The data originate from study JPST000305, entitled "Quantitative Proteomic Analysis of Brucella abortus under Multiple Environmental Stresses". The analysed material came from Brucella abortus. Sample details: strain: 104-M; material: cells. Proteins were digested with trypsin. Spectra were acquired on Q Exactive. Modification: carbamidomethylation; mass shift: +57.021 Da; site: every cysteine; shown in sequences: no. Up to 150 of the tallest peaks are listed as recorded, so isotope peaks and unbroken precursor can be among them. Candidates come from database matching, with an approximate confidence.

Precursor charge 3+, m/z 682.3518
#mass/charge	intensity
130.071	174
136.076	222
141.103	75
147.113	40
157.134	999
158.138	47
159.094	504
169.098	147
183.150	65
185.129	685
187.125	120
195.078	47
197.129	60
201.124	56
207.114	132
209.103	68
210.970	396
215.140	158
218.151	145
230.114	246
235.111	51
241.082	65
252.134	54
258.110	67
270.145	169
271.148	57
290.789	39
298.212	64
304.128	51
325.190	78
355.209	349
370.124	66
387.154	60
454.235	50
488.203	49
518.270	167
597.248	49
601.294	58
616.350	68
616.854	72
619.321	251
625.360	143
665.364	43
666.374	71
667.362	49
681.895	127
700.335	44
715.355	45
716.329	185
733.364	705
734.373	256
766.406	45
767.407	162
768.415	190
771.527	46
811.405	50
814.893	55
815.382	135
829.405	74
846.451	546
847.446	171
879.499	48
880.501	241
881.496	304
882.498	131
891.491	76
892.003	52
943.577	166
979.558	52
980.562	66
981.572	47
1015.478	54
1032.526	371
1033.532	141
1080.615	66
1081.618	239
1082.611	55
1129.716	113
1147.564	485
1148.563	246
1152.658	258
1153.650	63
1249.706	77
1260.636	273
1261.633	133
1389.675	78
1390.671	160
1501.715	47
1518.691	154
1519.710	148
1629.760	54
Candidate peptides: {"ALLTQEELDWLNTYHAK": "99%"}
Chemical formula: C93H141N23O29 | Error: +3.4 ppm | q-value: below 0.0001 | From protein: Aminopeptidase P (BruAb1_1413, Q57C91) | Location: 568-584 | Protein's organism: Brucella abortus | Observed mass: 2044.034 Da
Peak identities:
| m/z | ion |
|---|---|
| 136.076 | immonium Y |
| 147.113 | y1 |
| 157.134 | a2 |
| 158.138 | a2 M+1 |
| 159.094 | immonium W |
| 185.129 | b2 |
| 197.129 | internal LT-H2O |
| 201.124 | y2-NH3 |
| 209.103 | internal HA |
| 215.140 | internal LT |
| 218.151 | y2 |
| 230.114 | internal TQ |
| 258.110 | internal QE |
| 298.212 | b3 |
| 355.209 | y3 |
| 387.154 | internal QEE |
| 488.203 | internal TQEE |
| 518.270 | y4 |
| 619.321 | y5 |
| 715.355 | y6-H2O |
| 716.329 | y6-NH3 |
| 733.364 | y6 |
| 734.373 | y6 M+1 |
| 814.893 | y13-H2O²⁺ |
| 815.382 | y13-NH3²⁺ |
| 846.451 | y7 |
| 1032.526 | y8 |
| 1033.532 | y8 M+1 |
| 1147.564 | y9 |
| 1148.563 | y9 M+1 |
| 1260.636 | y10 |
| 1261.633 | y10 M+1 |
| 1389.675 | y11 |
| 1501.715 | y12-NH3 |
| 1629.760 | y13-NH3 |